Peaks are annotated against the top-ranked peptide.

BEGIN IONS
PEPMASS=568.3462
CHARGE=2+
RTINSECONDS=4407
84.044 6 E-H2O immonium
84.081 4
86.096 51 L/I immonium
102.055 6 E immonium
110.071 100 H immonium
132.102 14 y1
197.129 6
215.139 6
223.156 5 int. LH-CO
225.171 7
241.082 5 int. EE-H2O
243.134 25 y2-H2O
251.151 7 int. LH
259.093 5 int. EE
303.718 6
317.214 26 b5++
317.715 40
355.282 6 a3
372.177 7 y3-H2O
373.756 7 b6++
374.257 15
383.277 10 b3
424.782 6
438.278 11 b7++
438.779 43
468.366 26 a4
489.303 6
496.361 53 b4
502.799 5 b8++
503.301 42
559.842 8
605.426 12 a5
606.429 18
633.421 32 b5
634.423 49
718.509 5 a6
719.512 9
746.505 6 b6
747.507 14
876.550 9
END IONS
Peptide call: RLLLHLEEL (confidence 0.80) / LRLLHIEEL (confidence 0.15)
The evidence is split between these peptides.

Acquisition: Sampled organism(s): Homo sapiens. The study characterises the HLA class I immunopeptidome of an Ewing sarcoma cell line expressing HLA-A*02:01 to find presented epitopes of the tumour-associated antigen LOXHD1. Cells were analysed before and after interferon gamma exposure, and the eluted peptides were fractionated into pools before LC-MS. Sample details: run type: fraction series; strain: SK-N-MC expressing HLA-A*02:01; material: cells; health: Ewing sarcoma; treatment: interferon gamma; dose: 100 IU/mL; time: 24 h; extract: HLA class I peptides (bb7.2 immunoprecipitation); fraction: 10. No digest: the peptides were measured without adding a protease. MS/MS on Orbitrap Fusion, fragmentation by HCD.